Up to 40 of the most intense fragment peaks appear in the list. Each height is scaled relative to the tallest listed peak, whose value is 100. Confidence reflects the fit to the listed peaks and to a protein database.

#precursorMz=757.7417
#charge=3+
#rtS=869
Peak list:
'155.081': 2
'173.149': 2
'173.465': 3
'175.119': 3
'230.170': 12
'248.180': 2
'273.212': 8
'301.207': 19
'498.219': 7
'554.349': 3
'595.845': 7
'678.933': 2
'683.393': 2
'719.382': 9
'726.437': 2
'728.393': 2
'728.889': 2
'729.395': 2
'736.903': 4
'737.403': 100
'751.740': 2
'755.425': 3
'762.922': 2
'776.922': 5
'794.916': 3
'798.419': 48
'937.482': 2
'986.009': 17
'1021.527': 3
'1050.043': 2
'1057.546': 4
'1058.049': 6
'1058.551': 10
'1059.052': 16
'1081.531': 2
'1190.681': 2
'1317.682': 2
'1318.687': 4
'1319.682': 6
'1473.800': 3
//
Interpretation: (tmt)-APGVEDPGEGGK(tmt)PGAVYGR
Confidence: 90%
Modifications: a TMT 6/10/11-plex tag on the N-terminus and a TMT 6/10/11-plex tag on K12; Explained intensity: 80%; Bond coverage: 8 of 18; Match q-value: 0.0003; Protein match: Uncharacterized protein (CTHT_0020030, G0S382); Measured neutral mass: 2270.203 Da
Identified fragments:
mz,ion
175.119,y1
719.382,y7
1190.681,y10
595.845,y10^2
1473.800,y13
737.403,y13^2
794.916,y14^2
937.482,y17^2
986.009,y18^2
301.207,b1
554.349,b4
683.393,b5
798.419,b6
1081.531,b9
776.922,b12^2
728.393,y13-18^2
728.889,y13-17^2
273.212,a1
751.740,prec-18^3
155.081,int(PG)
498.219,int(PGVED)
755.425,int(PGEGGK(tmt))
230.170,whole tag
729.395,y13-17^2 iso1

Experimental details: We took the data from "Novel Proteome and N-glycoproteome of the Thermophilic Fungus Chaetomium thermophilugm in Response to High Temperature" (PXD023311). The biological source of the sample is Thermochaetoides thermophila. Sample details: strain: CGMCC 3.17990; material: mycelium; medium: CCM medium; time: 3 days growth; temperature: 30, 50 and 55 °C mixed in one TMT set; fraction: 13. Digest: trypsin. Recorded with HCD fragmentation (instrument: Q Exactive Plus).